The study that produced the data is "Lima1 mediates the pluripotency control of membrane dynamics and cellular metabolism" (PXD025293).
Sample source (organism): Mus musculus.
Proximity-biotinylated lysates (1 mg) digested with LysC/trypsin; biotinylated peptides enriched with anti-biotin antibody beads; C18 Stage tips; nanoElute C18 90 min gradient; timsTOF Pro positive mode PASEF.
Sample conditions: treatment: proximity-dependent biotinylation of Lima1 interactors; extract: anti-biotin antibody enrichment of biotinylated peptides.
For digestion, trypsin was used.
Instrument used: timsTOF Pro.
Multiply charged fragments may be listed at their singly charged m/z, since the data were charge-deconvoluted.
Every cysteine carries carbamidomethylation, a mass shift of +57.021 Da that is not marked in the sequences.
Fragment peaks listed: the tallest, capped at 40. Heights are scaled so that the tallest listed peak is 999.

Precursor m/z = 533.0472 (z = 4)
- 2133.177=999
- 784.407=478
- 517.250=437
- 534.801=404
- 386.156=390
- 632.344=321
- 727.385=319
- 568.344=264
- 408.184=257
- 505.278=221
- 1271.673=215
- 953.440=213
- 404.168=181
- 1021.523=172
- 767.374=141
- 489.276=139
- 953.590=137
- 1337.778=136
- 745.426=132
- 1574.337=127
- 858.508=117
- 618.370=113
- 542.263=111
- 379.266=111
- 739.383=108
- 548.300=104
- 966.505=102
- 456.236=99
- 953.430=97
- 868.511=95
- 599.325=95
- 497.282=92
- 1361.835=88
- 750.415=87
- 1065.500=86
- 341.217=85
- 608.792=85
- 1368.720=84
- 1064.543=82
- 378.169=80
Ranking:
  HEHLPIFFLHLIPM(ox)LQK (90%)
Modified residues: oxidation on M14
Chemical formula: C103H157N25O22S
Calculated monoisotopic mass: 2128.1656 Da
Intensity explained: 36%
Bond coverage: 7 of 16
Organism: Mus musculus
Observed mass: 2128.160 Da
Order not fixed by the main ion series: H1-H3, P5-I6, L9-H10, P13-K17
Peak assignments: 386.156 = b3-H2O, 404.168 = b3, 505.278 = internal PIFF, 517.250 = b4, 568.344 = y5-CH4SO, 632.344 = y5, 727.385 = b6, 745.426 = y6, 858.508 = y7, 1021.523 = b8, 1271.673 = b10